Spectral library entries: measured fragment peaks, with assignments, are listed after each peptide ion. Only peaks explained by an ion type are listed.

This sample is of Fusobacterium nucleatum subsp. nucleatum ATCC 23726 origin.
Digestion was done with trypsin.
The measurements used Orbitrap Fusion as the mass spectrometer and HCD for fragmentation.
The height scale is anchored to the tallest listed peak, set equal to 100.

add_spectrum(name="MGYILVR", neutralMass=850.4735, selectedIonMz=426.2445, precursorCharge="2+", ions=[(104.0530, 71, "Imm-M"), (112.0870, 4, "Imm-R-17"), (136.0758, 100, "Imm-Y"), (157.1086, 2, "y1-18"), (158.0927, 12, "y1-17"), (161.0746, 10, "a2"), (175.1192, 68, "y1"), (185.1651, 14, "internal LV-28"), (189.0695, 18, "b2"), (193.0975, 10, "internal GY-28"), (199.1808, 6, "internal IL-28"), (213.1601, 12, "internal LV"), (221.0925, 15, "internal GY"), (227.1759, 10, "internal IL"), (249.1602, 17, "internal YI-28"), (257.1614, 23, "y2-17"), (274.1880, 15, "y2"), (277.1552, 10, "internal YI"), (334.1768, 38, "internal GYI"), (352.1333, 9, "b3"), (370.2458, 17, "y3-17"), (387.2722, 48, "y3"), (390.2392, 3, "internal YIL"), (447.2610, 7, "internal GYIL"), (483.3300, 4, "y4-17"), (500.3566, 46, "y4"), (663.4199, 22, "y5"), (703.4159, 2, "y6-17"), (720.4416, 87, "y6")])
Conf.: 99%

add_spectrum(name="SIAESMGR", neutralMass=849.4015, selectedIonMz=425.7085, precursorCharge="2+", ions=[(102.0551, 4, "Imm-E"), (104.0530, 8, "Imm-M"), (112.0871, 4, "Imm-R-17"), (158.0928, 8, "y1-17"), (173.1289, 100, "a2"), (175.1193, 25, "y1"), (201.1239, 16, "b2"), (215.1145, 9, "y2-17"), (232.1410, 3, "y2"), (270.1093, 5, "internal AES-18"), (288.1199, 9, "internal AES"), (346.1554, 4, "y3-17"), (363.1822, 3, "y3"), (433.1878, 3, "y4-17"), (450.2143, 21, "y4"), (561.2471, 3, "y5-18"), (579.2573, 9, "y5"), (650.2946, 44, "y6")])
Conf.: 99%